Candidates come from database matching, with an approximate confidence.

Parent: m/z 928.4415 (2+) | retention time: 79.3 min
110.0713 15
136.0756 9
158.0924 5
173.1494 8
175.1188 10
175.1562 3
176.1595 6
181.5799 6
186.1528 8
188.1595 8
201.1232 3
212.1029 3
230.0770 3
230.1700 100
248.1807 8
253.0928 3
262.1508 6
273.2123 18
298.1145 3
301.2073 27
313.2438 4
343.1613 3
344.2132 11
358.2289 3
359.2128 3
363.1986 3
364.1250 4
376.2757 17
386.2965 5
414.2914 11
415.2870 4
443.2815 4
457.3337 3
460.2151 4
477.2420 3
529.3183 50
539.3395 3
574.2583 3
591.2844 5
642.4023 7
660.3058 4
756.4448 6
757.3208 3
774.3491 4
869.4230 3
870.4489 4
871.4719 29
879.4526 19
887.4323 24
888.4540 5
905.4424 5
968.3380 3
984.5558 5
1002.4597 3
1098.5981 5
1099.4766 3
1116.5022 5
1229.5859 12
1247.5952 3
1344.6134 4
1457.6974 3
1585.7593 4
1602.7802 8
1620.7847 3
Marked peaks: 175.1188 y1 +R, 262.1508 y2 +S, 363.1986 y3 +T, 477.2420 y4 +N, 591.2844 y5 +N, 301.2073 b1 +(tmt)-A, 414.2914 b2 +L, 529.3183 b3 +D, 642.4023 b4 +I, 756.4448 b5 +N, 871.4719 b6 +D, 984.5558 b7 +L, 1098.5981 b8 +N, 158.0924 y1-NH3, 460.2151 y4-NH3, 574.2583 y5-NH3, 660.3058 y6-H3PO4, 774.3491 y7-H3PO4, 887.4323 y8-H3PO4, 1002.4597 y9-H3PO4, 1116.5022 y10-H3PO4, 1229.5859 y11-H3PO4, 1344.6134 y12-H3PO4, 1457.6974 y13-H3PO4, 1247.5952 b9-H2O, 273.2123 a1, 386.2965 a2, 879.4526 p-H3PO4^2, 230.0770 int. ND, 343.1613 int. DIN, 230.1700 intact tag
Match: (tmt)-ALDINDLNS(ph)NNTSR
P(correct): 99%
Modifications: a TMT 6/10/11-plex tag on the N-terminus and phosphorylation on S9
Elemental formula: C69[13C]4H124N22[15N]O31P
Backbone bonds with an ion: 13 of 13
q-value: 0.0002
Protein: Uncharacterized protein (PF3D7_0310900, O77357)
Residues: 724-737
Species: Plasmodium falciparum
Measured neutral mass: 1854.868 Da
Order not fixed by the main ion series: none

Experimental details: The sample originates from Plasmodium falciparum 3D7. Conditions of this sample: strain: 3D7 DiCre PP7-HA:loxP; material: schizonts (saponin-lysed parasite pellet); medium: RPMI 1640 with Albumax II in human erythrocytes; extract: SMOAC phosphopeptide enrichment, basic reversed-phase fractionation; tmt channels: vehicle (DMSO) vs rapamycin-induced PP7 disruption, 5 each; fraction: fraction 4. The enzyme used for digestion was trypsin. The measurements used Orbitrap Eclipse as the mass spectrometer and HCD for fragmentation.